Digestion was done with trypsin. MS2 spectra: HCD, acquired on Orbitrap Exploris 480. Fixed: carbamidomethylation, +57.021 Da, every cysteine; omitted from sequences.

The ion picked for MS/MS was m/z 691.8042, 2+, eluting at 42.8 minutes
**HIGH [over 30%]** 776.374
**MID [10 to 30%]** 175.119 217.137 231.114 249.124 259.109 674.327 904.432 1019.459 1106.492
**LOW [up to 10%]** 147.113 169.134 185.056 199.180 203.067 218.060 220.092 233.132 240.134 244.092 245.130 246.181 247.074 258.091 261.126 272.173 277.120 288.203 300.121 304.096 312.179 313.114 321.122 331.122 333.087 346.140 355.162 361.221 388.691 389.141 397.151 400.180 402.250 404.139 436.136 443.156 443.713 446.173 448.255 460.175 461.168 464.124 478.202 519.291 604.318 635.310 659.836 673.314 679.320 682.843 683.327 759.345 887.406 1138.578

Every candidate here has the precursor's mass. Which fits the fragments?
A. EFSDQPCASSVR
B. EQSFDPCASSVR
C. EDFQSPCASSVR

A
Compare the matched b and y ions: 11 for A, 7 for B and 7 for C.

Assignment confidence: 99%
Peak identities:
y1 175.12
internal-SD-H2O 185.06
internal-SD 203.07
internal-DQ 244.09
a2 249.12
internal-PC 258.09
b2-H2O 259.11
b2 277.12
b3-H2O 346.14
y3 361.22
y7++ 388.69
y8-H2O++ 443.71
y4 448.26
b4-H2O 461.17
y5 519.29
y6 679.32
y7-NH3 759.35
y7 776.37
y8-NH3 887.41
y8 904.43
y9 1019.46
y10 1106.49